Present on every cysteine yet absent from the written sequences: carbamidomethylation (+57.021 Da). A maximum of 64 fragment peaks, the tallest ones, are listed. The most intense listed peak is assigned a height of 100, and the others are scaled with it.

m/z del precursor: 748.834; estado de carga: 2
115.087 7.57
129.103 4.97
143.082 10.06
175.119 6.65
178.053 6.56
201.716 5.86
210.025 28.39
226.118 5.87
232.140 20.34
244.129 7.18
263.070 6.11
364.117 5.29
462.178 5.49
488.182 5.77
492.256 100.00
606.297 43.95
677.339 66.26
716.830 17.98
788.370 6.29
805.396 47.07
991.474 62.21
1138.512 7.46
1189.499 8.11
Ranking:
1) AATDM[Oxidation]WQANPYGR 0.99
PTMs: oxidation on M5 | Calculated monoisotopic mass: 1495.6514 Da | Backbone bonds with an ion: 10 of 12 | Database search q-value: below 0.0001 | Protein's organism: Amycolatopsis mediterranei | Neutral mass: 1495.653 Da | Residues the ladder does not order: P10-Y11
Assignments:
115.087 7.57 a(2)
129.103 4.97 ?
143.082 10.06 b(2)
175.119 6.65 y(1)
178.053 6.56 ?
201.716 5.86 ?
210.025 28.39 ?
226.118 5.87 b(3)-H2O
232.140 20.34 y(2)
244.129 7.18 b(3)
263.070 6.11 int. DM[Oxidation]
364.117 5.29 int. TDM[Oxidation]
462.178 5.49 int. M[Oxidation]WQ
488.182 5.77 b(5)-H2O
492.256 100.00 y(4)
606.297 43.95 y(5)
677.339 66.26 y(6)
716.830 17.98 parent-CH4SO^2+
788.370 6.29 y(7)-NH3
805.396 47.07 y(7)
991.474 62.21 y(8)
1138.512 7.46 y(9)
1189.499 8.11 ?

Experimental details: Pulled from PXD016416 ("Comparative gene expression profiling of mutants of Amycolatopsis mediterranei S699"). The sample was prepared from Amycolatopsis mediterranei S699. Conditions of this sample: material: cells. Peptides were generated by digestion with trypsin. The mass spectrometer was Q Exactive.